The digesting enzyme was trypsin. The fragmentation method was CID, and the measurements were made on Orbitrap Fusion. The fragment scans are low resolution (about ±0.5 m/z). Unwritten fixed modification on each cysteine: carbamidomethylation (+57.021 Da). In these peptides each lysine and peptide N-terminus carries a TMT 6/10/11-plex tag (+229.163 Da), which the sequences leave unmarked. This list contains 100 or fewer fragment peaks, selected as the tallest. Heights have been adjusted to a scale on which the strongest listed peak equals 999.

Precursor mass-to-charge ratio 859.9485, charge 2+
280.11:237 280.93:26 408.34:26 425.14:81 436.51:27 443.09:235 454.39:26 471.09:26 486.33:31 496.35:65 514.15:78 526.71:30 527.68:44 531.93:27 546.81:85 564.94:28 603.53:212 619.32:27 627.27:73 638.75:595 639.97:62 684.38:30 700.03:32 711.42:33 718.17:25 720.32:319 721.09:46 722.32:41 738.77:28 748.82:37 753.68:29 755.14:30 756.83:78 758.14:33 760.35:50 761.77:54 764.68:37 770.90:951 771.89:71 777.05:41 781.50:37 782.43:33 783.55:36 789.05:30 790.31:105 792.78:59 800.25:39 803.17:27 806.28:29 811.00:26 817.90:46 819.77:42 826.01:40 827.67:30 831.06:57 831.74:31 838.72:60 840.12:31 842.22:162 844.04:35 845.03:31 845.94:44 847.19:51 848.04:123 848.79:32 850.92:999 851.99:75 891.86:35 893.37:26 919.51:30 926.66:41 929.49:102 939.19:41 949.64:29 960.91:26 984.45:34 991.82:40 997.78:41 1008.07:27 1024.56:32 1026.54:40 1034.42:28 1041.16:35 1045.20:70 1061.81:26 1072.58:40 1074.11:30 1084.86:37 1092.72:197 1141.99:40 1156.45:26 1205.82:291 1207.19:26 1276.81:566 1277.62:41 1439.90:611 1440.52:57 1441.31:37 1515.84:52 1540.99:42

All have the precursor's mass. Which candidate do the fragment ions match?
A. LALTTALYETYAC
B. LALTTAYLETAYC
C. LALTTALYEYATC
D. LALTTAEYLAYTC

D, LALTTAEYLAYTC.

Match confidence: 99%
Peak assignments: y2 +TC 280.11; y3 +Y 443.09; y4 +A 514.15; y5 +L 627.27; y6 +Y 790.31; y7 +E 919.51; b7 929.49; b8 +Y 1092.72; b9 +L 1205.82; b10 +A 1276.81; b11 +Y 1439.90; b12 +T 1540.99; y3-H2O 425.14; b5-H2O 711.42; parent-H2O++ 850.92; b10 M+1 1277.62